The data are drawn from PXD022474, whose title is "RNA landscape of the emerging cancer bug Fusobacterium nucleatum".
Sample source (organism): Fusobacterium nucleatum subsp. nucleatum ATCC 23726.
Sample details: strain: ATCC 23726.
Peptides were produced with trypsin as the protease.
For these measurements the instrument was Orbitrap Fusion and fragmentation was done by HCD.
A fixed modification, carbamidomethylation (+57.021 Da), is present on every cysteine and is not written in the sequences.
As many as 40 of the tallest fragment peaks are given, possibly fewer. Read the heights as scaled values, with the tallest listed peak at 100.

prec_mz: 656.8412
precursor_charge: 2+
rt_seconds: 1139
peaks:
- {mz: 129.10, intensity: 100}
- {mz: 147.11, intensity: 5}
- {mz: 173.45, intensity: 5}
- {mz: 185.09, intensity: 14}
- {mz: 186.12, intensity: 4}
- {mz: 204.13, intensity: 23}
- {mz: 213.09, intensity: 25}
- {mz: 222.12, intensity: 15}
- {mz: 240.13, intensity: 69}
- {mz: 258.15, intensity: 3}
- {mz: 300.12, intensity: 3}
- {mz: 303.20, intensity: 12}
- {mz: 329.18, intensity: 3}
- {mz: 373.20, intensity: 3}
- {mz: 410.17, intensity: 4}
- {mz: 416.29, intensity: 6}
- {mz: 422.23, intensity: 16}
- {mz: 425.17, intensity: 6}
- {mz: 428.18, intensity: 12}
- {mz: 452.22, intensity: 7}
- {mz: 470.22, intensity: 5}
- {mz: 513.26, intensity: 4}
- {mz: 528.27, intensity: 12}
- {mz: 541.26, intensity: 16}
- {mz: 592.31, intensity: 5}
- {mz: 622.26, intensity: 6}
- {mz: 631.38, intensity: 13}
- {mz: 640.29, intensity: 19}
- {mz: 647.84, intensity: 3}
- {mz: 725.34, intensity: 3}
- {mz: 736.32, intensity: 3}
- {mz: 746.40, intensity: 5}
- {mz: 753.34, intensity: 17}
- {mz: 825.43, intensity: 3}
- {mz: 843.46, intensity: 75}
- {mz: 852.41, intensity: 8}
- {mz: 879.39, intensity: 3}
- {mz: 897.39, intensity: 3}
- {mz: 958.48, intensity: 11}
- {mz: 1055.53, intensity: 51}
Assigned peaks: 147.11 (y1 +K), 204.13 (y2 +G), 303.20 (y3 +V), 416.29 (y4 +I), 631.38 (y6 +SQ), 746.40 (y7 +D), 843.46 (y8 +P), 422.23 (y8^2+), 958.48 (y9 +D), 1055.53 (y10 +P), 528.27 (y10^2+), 592.31 (y11^2+ +K), 258.15 (b2 +EK), 470.22 (b4 +PD), 897.39 (b8), 129.10 (y1-18), 186.12 (y2-18), 825.43 (y8-18), 240.13 (b2-18), 452.22 (b4-18), 879.39 (b8-18), 647.84 (prec-18^2+), 185.09 (internal-PD-28), 213.09 (internal-PD), 300.12 (internal-PDS), 329.18 (internal-SQI), 425.17 (internal-PDPD), 428.18 (internal-PDSQ), 541.26 (internal-PDSQI)
Suggested sequence: EKPDPDSQIVGK 0.99
Molecular formula: C56H93N15O21
Calculated monoisotopic mass: 1311.6670 Da
Precursor mass error: +0.6 ppm
From protein: SH3b domain-containing protein (HMPREF0397_0745, D5RC10)
Residues: 80-91
Observed mass: 1311.668 Da